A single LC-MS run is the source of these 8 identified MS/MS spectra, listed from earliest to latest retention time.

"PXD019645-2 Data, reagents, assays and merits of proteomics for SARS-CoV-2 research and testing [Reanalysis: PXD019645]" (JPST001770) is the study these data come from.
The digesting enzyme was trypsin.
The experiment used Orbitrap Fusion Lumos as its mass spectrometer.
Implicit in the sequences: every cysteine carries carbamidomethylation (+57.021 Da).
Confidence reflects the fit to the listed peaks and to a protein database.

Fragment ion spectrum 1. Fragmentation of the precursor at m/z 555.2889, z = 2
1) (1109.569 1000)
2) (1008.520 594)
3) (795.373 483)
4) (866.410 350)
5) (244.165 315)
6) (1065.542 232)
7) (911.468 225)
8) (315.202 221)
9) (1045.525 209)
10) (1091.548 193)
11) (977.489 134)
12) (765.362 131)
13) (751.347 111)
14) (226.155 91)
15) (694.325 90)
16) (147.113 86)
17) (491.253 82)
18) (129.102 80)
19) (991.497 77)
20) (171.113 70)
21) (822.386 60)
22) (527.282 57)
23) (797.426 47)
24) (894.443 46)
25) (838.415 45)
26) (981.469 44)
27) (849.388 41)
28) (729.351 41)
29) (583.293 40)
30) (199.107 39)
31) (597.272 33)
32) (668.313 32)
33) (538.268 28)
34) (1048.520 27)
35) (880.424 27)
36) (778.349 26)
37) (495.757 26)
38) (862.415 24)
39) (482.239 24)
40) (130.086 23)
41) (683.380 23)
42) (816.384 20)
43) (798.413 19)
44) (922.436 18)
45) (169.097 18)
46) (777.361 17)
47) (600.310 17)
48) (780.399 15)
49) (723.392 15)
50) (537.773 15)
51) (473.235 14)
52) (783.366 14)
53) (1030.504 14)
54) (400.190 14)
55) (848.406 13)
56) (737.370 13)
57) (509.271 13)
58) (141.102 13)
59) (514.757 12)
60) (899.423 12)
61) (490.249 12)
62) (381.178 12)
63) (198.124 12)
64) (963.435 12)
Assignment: TPNNRPDAPK
Confidence: very high
Formula: C46H76N16O16 | Intensity explained: 72% | Bonds covered: 8 of 9 | Observed mass: 1108.563 Da | Order not shown by the fragments: P6-D7
Labelled peaks: 147.113 -> y1, 244.165 -> y2, 315.202 -> y3, 527.282 -> y5, 683.380 -> y6, 797.426 -> y7, 911.468 -> y8, 1008.520 -> y9, 199.107 -> b2, 583.293 -> b5, 795.373 -> b7, 866.410 -> b8, 482.239 -> b9^2+, 129.102 -> y1-H2O, 130.086 -> y1-NH3, 226.155 -> y2-H2O, 509.271 -> y5-H2O, 780.399 -> y7-NH3, 894.443 -> y8-NH3, 991.497 -> y9-NH3, 495.757 -> y9-H2O^2+, 777.361 -> b7-H2O, 778.349 -> b7-NH3, 848.406 -> b8-H2O, 849.388 -> b8-NH3, 473.235 -> b9-H2O^2+, 171.113 -> a2, 838.415 -> a8, 1109.569 -> p, 141.102 -> internal-AP-CO, 169.097 -> internal-AP, 694.325 -> internal-PNNRPD
Another precursor seems to contribute: RQDSLESM[Oxidation]K, charge 2, m/z 555.27; its peaks: 381.178 -> y3, 400.190 -> b3, 600.310 -> b5, 729.351 -> b6, 816.384 -> b7

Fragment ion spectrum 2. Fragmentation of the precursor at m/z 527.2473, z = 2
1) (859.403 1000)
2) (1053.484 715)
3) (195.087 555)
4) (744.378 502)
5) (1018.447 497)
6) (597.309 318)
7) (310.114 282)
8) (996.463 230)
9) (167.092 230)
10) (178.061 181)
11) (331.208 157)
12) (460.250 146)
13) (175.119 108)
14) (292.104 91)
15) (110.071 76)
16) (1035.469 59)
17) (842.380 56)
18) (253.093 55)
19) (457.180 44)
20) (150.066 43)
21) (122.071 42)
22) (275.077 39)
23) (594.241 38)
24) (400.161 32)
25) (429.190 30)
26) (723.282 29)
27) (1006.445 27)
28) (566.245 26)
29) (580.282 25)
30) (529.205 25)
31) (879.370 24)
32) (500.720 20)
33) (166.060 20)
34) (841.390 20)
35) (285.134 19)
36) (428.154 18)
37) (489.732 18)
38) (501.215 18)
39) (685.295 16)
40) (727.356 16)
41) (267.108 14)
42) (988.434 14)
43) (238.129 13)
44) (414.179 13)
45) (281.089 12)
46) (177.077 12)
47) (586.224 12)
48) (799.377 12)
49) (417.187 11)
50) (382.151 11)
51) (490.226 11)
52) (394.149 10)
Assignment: GHDFHEGVR
Confidence: very high
Formula: C45H64N16O14 | Intensity explained: 82% | Bonds covered: 7 of 8 | Observed mass: 1052.480 Da | Order not shown by the fragments: G7-V8
Labelled peaks: 175.119 -> y1, 331.208 -> y3, 460.250 -> y4, 597.309 -> y5, 744.378 -> y6, 859.403 -> y7, 996.463 -> y8, 195.087 -> b2, 310.114 -> b3, 457.180 -> b4, 594.241 -> b5, 723.282 -> b6, 879.370 -> b8, 580.282 -> y5-NH3, 727.356 -> y6-NH3, 841.390 -> y7-H2O, 842.380 -> y7-NH3, 489.732 -> y8-H2O^2+, 490.226 -> y8-NH3^2+, 177.077 -> b2-H2O, 292.104 -> b3-H2O, 167.092 -> a2, 429.190 -> a4, 566.245 -> a5, 1053.484 -> p, 253.093 -> internal-HD, 267.108 -> internal-HE, 285.134 -> internal-FH, 400.161 -> internal-HDF, 414.179 -> internal-FHE, 529.205 -> internal-DFHE, 110.071 -> imm(H)

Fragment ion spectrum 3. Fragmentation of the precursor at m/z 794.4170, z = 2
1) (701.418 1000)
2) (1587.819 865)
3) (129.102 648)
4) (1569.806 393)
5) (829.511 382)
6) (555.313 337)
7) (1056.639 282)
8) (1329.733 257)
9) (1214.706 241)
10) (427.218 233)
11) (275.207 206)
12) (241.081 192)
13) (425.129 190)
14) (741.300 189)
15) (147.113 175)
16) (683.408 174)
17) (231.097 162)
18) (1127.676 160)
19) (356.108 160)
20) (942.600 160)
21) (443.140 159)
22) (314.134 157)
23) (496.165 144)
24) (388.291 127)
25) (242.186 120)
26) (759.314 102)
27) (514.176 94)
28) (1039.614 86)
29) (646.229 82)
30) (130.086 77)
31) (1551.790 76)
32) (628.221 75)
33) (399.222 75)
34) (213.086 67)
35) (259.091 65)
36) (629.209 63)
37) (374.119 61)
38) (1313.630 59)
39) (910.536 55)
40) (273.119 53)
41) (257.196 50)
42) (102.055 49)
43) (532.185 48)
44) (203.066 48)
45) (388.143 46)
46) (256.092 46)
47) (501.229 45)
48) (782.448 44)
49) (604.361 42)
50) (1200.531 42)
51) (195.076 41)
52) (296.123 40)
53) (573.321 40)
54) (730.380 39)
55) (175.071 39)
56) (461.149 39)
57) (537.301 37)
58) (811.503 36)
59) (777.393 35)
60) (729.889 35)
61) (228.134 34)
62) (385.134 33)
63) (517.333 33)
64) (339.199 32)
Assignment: EEDSANLKPSELKK
Confidence: very high
Formula: C67H114N18O26 | Intensity explained: 85% | Bonds covered: 13 of 13 | Observed mass: 1586.819 Da | Order not shown by the fragments: none
Labelled peaks: 147.113 -> y1, 275.207 -> y2, 388.291 -> y3, 517.333 -> y4, 604.361 -> y5, 701.418 -> y6, 829.511 -> y7, 942.600 -> y8, 1056.639 -> y9, 1127.676 -> y10, 1214.706 -> y11, 1329.733 -> y12, 729.889 -> y13^2+, 259.091 -> b2, 374.119 -> b3, 461.149 -> b4, 532.185 -> b5, 646.229 -> b6, 759.314 -> b7, 1200.531 -> b11, 1313.630 -> b12, 129.102 -> y1-H2O, 130.086 -> y1-NH3, 257.196 -> y2-H2O, 683.408 -> y6-H2O, 811.503 -> y7-H2O, 1039.614 -> y9-NH3, 241.081 -> b2-H2O, 356.108 -> b3-H2O, 443.140 -> b4-H2O, 514.176 -> b5-H2O, 628.221 -> b6-H2O, 629.209 -> b6-NH3, 741.300 -> b7-H2O, 102.055 -> a1, 231.097 -> a2, 1587.819 -> p, 175.071 -> internal-DS-CO, 203.066 -> internal-DS, 228.134 -> internal-NL, 242.186 -> internal-LK, 273.119 -> internal-SAN, 296.123 -> internal-PSE-H2O, 314.134 -> internal-PSE, 388.143 -> internal-DSAN, 427.218 -> internal-PSEL, 555.313 -> internal-PSELK

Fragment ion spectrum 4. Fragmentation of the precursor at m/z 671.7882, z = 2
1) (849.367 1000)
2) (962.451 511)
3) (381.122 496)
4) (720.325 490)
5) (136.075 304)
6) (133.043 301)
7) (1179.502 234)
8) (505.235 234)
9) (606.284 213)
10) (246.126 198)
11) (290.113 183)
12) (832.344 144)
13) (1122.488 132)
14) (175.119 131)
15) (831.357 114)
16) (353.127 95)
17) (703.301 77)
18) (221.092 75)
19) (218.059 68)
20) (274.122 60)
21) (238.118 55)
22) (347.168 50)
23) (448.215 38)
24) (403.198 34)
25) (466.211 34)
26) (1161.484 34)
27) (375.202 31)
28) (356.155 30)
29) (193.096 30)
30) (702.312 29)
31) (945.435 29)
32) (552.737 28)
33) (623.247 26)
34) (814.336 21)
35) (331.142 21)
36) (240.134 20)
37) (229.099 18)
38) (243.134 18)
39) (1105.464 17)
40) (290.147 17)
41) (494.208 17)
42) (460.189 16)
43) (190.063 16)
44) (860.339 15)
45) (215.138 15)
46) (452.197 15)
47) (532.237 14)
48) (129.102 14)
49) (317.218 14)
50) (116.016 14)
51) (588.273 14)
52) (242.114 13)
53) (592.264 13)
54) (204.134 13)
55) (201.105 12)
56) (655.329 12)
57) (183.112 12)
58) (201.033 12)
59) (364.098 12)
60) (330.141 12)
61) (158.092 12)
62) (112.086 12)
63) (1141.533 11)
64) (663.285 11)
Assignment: YGCIENTGTGDR
Confidence: very high
Formula: C53H83N17O22S | Intensity explained: 89% | Bonds covered: 11 of 11 | Observed mass: 1341.562 Da | Order not shown by the fragments: none
Labelled peaks: 175.119 -> y1, 290.147 -> y2, 347.168 -> y3, 448.215 -> y4, 505.235 -> y5, 606.284 -> y6, 720.325 -> y7, 849.367 -> y8, 962.451 -> y9, 1122.488 -> y10, 1179.502 -> y11, 221.092 -> b2, 381.122 -> b3, 494.208 -> b4, 623.247 -> b5, 158.092 -> y1-NH3, 330.141 -> y3-NH3, 588.273 -> y6-H2O, 702.312 -> y7-H2O, 703.301 -> y7-NH3, 831.357 -> y8-H2O, 832.344 -> y8-NH3, 1105.464 -> y10-NH3, 552.737 -> y10-H2O^2+, 1161.484 -> y11-H2O, 193.096 -> a2, 353.127 -> a3, 466.211 -> a4, 190.063 -> internal-GC-CO, 215.138 -> internal-IE-CO, 218.059 -> internal-GC, 243.134 -> internal-IE, 246.126 -> internal-CI-CO, 274.122 -> internal-CI, 331.142 -> internal-GCI, 460.189 -> internal-GCIE, 112.086 -> imm(R-NH3), 133.043 -> imm(C(cam)), 136.075 -> imm(Y)

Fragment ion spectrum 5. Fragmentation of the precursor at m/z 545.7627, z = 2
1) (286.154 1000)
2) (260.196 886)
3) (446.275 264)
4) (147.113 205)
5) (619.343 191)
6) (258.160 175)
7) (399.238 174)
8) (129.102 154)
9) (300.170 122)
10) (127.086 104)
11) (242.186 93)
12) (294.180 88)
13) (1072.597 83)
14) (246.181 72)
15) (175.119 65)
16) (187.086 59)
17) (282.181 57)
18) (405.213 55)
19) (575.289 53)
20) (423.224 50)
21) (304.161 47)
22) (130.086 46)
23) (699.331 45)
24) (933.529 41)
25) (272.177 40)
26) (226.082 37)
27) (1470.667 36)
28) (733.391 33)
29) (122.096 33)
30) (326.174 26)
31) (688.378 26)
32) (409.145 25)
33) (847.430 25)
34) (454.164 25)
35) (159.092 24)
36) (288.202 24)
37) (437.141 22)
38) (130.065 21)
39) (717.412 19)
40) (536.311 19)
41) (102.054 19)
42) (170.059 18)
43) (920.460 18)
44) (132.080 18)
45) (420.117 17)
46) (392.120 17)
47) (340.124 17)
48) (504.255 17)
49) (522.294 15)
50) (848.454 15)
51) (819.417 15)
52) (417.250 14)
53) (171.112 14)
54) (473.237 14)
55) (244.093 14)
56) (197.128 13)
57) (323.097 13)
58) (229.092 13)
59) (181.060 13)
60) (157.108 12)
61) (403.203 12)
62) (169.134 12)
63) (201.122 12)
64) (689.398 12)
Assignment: ENNNPVEFK
Confidence: very high
Formula: C47H71N13O17 | Intensity explained: 20% | Bonds covered: 7 of 8 | Observed mass: 1089.511 Da | Order not shown by the fragments: E1-N2
Labelled peaks: 147.113 -> y1, 294.180 -> y2, 423.224 -> y3, 522.294 -> y4, 619.343 -> y5, 733.391 -> y6, 847.430 -> y7, 244.093 -> b2, 129.102 -> y1-H2O, 130.086 -> y1-NH3, 405.213 -> y3-H2O, 226.082 -> b2-H2O, 340.124 -> b3-H2O, 454.164 -> b4-H2O, 102.054 -> a1

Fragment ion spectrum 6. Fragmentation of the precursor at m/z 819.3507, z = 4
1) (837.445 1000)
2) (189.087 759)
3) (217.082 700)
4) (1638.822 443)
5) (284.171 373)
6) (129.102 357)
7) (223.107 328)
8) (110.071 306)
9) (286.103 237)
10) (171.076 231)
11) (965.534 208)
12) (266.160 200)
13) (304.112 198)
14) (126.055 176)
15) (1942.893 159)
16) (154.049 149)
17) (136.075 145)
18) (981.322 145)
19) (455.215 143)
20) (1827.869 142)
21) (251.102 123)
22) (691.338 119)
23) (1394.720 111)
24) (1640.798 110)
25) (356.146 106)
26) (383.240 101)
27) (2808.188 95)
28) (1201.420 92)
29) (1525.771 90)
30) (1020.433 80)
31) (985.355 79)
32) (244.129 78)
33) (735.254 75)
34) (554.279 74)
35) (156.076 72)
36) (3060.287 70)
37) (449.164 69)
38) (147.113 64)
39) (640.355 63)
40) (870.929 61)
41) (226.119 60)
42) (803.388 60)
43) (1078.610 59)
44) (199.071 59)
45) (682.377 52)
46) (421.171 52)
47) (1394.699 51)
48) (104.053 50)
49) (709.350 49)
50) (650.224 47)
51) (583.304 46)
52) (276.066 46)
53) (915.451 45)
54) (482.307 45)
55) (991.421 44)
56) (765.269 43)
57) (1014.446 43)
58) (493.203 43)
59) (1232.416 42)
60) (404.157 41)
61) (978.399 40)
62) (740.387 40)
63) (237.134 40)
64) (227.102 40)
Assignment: SESYSEDKCDMDSTNMDSNLKPEEVVHK
Confidence: very high
Formula: C132H208N36O55S3 | Intensity explained: 75% | Bonds covered: 18 of 27 | Observed mass: 3273.374 Da | Order not shown by the fragments: S1-E2, S5-D10, T14-N15, S18-N19
Labelled peaks: 147.113 -> y1, 284.171 -> y2, 383.240 -> y3, 482.307 -> y4, 740.387 -> y6, 837.445 -> y7, 965.534 -> y8, 1078.610 -> y9, 640.355 -> y11^2+, 1394.720 -> y12, 1525.771 -> y13, 870.929 -> y15^2+, 1827.869 -> y16, 1942.893 -> y17, 2808.188 -> y24, 217.082 -> b2, 304.112 -> b3, 1201.420 -> b10, 129.102 -> y1-H2O, 266.160 -> y2-H2O, 199.071 -> b2-H2O, 286.103 -> b3-H2O, 449.164 -> b4-H2O, 189.087 -> a2, 223.107 -> internal-SY-CO, 227.102 -> internal-PE, 237.134 -> internal-VH, 244.129 -> internal-DK, 251.102 -> internal-SY, 276.066 -> internal-CD, 356.146 -> internal-PEE, 404.157 -> internal-DKC, 455.215 -> internal-PEEV, 554.279 -> internal-PEEVV, 691.338 -> internal-PEEVVH, 104.053 -> imm(M), 110.071 -> imm(H), 136.075 -> imm(Y)

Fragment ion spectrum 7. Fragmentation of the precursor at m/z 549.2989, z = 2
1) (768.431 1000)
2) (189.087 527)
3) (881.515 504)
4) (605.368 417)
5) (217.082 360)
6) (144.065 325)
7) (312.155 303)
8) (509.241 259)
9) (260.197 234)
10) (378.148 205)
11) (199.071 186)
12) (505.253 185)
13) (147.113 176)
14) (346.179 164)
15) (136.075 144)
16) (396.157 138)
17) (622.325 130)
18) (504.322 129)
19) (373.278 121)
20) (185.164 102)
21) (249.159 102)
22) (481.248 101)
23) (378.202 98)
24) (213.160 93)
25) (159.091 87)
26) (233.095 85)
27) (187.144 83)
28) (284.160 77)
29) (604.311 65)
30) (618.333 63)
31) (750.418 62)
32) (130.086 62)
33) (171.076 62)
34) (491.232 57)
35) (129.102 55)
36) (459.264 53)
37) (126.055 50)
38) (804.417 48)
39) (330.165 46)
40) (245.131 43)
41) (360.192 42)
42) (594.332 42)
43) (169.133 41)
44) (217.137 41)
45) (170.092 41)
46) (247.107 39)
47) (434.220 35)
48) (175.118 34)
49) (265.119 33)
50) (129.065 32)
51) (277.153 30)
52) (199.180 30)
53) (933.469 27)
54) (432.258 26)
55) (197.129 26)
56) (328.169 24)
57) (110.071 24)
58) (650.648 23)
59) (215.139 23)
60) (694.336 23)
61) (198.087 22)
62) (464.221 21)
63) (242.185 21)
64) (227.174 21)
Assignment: DTLYTMLIK
Confidence: very high
Formula: C50H84N10O15S | Intensity explained: 77% | Bonds covered: 7 of 8 | Observed mass: 1096.583 Da | Order not shown by the fragments: D1-T2
Labelled peaks: 147.113 -> y1, 260.197 -> y2, 373.278 -> y3, 504.322 -> y4, 605.368 -> y5, 768.431 -> y6, 881.515 -> y7, 217.082 -> b2, 330.165 -> b3, 129.102 -> y1-H2O, 130.086 -> y1-NH3, 242.185 -> y2-H2O, 750.418 -> y6-H2O, 432.258 -> y7-H2O^2+, 199.071 -> b2-H2O, 312.155 -> b3-H2O, 933.469 -> b8-H2O, 189.087 -> a2, 187.144 -> internal-TL-CO, 197.129 -> internal-TL-H2O, 199.180 -> internal-LI-CO, 215.139 -> internal-TL, 217.137 -> internal-ML-CO, 227.174 -> internal-LI, 233.095 -> internal-TM, 245.131 -> internal-ML, 247.107 -> internal-YT-H2O, 249.159 -> internal-LY-CO, 265.119 -> internal-YT, 277.153 -> internal-LY, 328.169 -> internal-TML-H2O, 346.179 -> internal-TML, 360.192 -> internal-TLY-H2O, 378.148 -> internal-YTM-H2O, 378.202 -> internal-TLY, 396.157 -> internal-YTM, 459.264 -> internal-TMLI, 509.241 -> internal-LYTM, 136.075 -> imm(Y)

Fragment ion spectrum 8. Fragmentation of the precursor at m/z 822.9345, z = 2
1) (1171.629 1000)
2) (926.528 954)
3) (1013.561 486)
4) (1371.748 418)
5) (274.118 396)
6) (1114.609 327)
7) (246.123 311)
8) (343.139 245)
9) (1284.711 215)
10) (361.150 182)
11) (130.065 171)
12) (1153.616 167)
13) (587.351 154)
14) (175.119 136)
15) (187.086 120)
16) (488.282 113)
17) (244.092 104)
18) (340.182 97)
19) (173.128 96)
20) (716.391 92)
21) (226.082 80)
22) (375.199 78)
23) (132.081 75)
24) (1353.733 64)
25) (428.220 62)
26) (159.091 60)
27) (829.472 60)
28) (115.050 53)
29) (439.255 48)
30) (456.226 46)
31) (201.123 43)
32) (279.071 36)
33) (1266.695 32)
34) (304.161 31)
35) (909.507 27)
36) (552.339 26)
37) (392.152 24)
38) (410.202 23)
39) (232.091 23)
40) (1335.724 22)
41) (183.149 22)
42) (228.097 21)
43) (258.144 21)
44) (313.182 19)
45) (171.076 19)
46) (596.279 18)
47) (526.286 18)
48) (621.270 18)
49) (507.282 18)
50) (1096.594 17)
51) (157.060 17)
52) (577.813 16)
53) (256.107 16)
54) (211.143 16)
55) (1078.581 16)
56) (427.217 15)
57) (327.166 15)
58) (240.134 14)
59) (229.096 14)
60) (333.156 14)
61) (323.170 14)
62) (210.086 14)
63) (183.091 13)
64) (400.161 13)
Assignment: SWSLGTSPLEVLAER
Confidence: very high
Formula: C73H117N19O24 | Intensity explained: 84% | Bonds covered: 13 of 14 | Observed mass: 1643.854 Da | Order not shown by the fragments: S1-W2
Labelled peaks: 175.119 -> y1, 304.161 -> y2, 375.199 -> y3, 488.282 -> y4, 587.351 -> y5, 716.391 -> y6, 829.472 -> y7, 926.528 -> y8, 1013.561 -> y9, 507.282 -> y9^2+, 1114.609 -> y10, 1171.629 -> y11, 1284.711 -> y12, 1371.748 -> y13, 274.118 -> b2, 361.150 -> b3, 909.507 -> y8-NH3, 1096.594 -> y10-H2O, 1153.616 -> y11-H2O, 1266.695 -> y12-H2O, 1353.733 -> y13-H2O, 256.107 -> b2-H2O, 343.139 -> b3-H2O, 456.226 -> b4-H2O, 246.123 -> a2, 333.156 -> a3, 173.128 -> internal-SL-CO, 183.149 -> internal-PL-CO, 201.123 -> internal-SL, 211.143 -> internal-PL, 240.134 -> internal-SLG-H2O, 258.144 -> internal-SLG, 427.217 -> internal-SPLE, 439.255 -> internal-PLEV, 552.339 -> internal-PLEVL, 159.091 -> imm(W)